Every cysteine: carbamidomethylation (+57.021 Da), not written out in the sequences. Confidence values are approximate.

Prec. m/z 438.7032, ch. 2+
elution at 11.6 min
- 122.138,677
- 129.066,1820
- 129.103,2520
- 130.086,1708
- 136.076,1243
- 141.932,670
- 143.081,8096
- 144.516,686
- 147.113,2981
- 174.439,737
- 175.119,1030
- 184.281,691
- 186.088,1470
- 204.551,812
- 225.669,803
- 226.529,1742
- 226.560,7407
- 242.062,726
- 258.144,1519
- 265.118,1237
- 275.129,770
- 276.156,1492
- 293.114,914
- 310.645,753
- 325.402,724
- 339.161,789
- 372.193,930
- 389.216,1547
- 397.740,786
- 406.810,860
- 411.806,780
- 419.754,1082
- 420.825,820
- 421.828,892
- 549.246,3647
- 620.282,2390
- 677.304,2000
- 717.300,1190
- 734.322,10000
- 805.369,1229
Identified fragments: 147.113 y1, 389.216 y3, 549.246 y4, 275.129 y4++, 620.282 y5, 310.645 y5++, 677.304 y6, 339.161 y6++, 734.322 y7, 805.369 y8, 143.081 b2, 129.103 y1-H2O, 130.086 y1-NH3, 258.144 y2-NH3, 372.193 y3-NH3, 717.300 y7-NH3, 129.066 internal AG, 186.088 internal AGG
Interpretation: AAGGACNQK
P(correct): 99%
Molecular formula: C33H57N13O13S | Theoretical neutral mass: 875.3920 Da | Precursor mass error: -0.1 ppm | Intensity explained: 63% | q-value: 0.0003 | Protein match: Argonaute-like protein (FOMPIDRAFT_1023402, S8ECS4) | Protein positions: 551-559 | Precursor neutral mass: 875.392 Da

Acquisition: Source species: Fomitopsis pinicola. The enzyme used for digestion was trypsin. Instrument: Orbitrap Exploris 480.